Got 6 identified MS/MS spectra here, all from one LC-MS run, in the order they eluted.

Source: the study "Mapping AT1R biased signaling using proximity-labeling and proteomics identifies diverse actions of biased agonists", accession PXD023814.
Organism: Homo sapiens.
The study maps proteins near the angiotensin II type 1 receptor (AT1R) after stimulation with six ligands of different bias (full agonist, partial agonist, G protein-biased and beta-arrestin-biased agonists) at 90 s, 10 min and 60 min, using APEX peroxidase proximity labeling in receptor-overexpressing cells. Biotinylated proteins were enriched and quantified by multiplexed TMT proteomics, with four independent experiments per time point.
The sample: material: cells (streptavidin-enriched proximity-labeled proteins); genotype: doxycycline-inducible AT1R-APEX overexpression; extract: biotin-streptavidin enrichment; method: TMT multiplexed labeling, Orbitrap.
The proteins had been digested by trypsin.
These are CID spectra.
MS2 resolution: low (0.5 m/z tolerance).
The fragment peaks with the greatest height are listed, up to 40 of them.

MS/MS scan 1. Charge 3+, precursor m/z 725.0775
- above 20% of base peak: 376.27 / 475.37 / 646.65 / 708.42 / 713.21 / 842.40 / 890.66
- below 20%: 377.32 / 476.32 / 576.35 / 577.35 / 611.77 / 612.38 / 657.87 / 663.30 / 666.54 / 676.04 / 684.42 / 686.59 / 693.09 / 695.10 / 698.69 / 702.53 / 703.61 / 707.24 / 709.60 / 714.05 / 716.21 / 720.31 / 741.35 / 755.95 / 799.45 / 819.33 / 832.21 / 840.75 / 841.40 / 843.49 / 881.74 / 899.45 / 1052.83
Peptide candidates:
  [+229.1629]-EEASPVPLTSNVGSTVK[+229.1629]: near certain, 99%
Matched peaks: 890.66 (b16-H2O^2) | 842.40 (b6) | 376.27 (y1) | 475.37 (y2) | 716.21 (y12^2) | 841.40 (b15-H2O^2 or b15-NH3^2) | 666.54 (y11^2) | 577.35 (b9^2) | 576.35 (y3) | 663.30 (y4) | 720.31 (y5) | 377.32 (y1 13C) | 611.77 (b10-H2O^2) | 476.32 (y2 13C)

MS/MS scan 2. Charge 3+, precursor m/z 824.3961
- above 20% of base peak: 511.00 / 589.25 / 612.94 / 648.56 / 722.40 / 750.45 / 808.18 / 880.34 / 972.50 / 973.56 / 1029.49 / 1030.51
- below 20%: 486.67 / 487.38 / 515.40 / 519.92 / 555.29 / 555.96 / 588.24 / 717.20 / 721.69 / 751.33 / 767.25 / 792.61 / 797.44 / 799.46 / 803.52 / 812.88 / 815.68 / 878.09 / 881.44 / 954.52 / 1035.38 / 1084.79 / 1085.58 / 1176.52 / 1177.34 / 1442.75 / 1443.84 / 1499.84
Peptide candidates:
  [+229.1629]-M[+15.9949]FQEVSAADAFGPGTEGQVER: very likely, 90%
Matched peaks: 648.56 (b10^2) | 750.45 (b12^2) | 972.50 (y9) | 1029.49 (y10) | 1030.51 (y10 13C) | 880.34 (b5) | 589.25 (y11^2) | 973.56 (y9 13C) | 486.67 (y9^2) | 555.29 (b8^2) | 721.69 (b11^2) | 515.40 (y10^2) | 881.44 (b5 13C) | 717.20 (y6 or y14^2) | 1084.79 (b19^2) | 588.24 (y5) | 1442.75 (b11) | 878.09 (b15^2) | 1176.52 (y11) | 1177.34 (y11 13C) | 1443.84 (b11 13C) | 1035.38 (b18^2)

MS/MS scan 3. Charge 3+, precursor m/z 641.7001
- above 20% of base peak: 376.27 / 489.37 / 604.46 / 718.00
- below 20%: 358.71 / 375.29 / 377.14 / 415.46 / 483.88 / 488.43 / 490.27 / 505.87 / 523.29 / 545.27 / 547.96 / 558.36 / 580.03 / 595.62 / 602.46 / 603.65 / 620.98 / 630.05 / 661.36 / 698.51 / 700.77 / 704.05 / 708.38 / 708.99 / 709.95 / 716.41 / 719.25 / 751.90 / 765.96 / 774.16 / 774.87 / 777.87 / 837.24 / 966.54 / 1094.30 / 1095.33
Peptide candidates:
  [+229.1629]-DTVYEEQINILK[+229.1629]: near certain, 99%
Matched peaks: 718.00 (b10^2) | 489.37 (y2) | 604.46 (b8^2) | 376.27 (y1) | 774.87 (b11^2) | 716.41 (y4) | 661.36 (b9^2) | 547.96 (b7^2) | 490.27 (y2 13C) | 602.46 (y3) | 483.88 (b6^2) | 708.38 (b4) | 545.27 (b3) | 377.14 (y1 13C) | 358.71 (y4^2) | 603.65 (y3 13C)

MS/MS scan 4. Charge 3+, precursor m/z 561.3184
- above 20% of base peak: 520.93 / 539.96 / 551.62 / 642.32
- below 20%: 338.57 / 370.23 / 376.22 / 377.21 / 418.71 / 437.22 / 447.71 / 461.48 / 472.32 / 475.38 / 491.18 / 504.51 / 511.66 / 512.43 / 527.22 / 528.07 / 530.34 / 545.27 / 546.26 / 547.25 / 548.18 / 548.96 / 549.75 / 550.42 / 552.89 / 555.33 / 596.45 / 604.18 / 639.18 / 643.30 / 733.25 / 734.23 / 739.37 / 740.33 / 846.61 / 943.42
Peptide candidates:
  [+229.1629]-ALLDPPLELNSDR: near certain, 99%
Matched peaks: 520.93 (y9^2) | 642.32 (b4) | 539.96 (b8^2) | 475.38 (b7^2) | 418.71 (b6^2) | 491.18 (y4) | 643.30 (b4 13C) | 604.18 (y5) | 596.45 (b9^2) | 472.32 (y8^2) | 733.25 (y6) | 739.37 (b5) | 943.42 (y8) | 527.22 (b3) | 734.23 (y6 13C) | 740.33 (b5 13C)

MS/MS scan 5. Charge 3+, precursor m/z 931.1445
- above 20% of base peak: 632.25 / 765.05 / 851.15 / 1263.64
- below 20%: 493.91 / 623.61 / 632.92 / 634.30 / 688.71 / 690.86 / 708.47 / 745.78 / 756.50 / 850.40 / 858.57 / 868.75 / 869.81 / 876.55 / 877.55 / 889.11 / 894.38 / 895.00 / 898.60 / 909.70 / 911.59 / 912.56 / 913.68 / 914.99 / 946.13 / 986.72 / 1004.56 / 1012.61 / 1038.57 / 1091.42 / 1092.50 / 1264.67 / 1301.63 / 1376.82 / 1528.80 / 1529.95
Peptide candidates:
  [+229.1629]-SSDTPSSLSPLNLPGAGSEMEEK[+229.1629]: very likely, 90%
Matched peaks: 765.05 (b13^2) | 1263.64 (y10) | 851.15 (y14^2) | 632.25 (y10^2) | 1264.67 (y10 13C) | 1091.42 (b9 or y8-H2O) | 1529.95 (b13 13C) | 1004.56 (b8) | 1038.57 (y7) | 1528.80 (b13) | 745.78 (y12^2) | 876.55 (y5-H2O) | 634.30 (y3) | 708.47 (b12^2) | 1301.63 (b11) | 1376.82 (y11)

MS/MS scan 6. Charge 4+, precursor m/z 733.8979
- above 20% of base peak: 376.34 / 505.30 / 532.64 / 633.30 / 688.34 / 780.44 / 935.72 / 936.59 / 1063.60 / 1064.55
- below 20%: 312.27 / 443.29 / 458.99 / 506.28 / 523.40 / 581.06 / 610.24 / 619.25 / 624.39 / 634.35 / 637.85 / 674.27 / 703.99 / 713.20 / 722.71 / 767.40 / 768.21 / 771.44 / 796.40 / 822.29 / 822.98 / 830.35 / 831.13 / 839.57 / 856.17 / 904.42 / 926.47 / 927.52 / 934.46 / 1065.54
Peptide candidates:
  [+229.1629]-NVPPPSIEPLTPPPQYDEVQEK[+229.1629]: very likely, 90%
Matched peaks: 688.34 (b11^2) | 935.72 (y14^2) | 376.34 (y1) | 633.30 (y3) | 1063.60 (b8) | 505.30 (y2) | 443.29 (b2) | 634.35 (y3 13C) | 830.35 (y12^2) | 926.47 (y14-H2O^2) | 523.40 (b3-NH3) | 934.46 (b7) | 506.28 (y2 13C)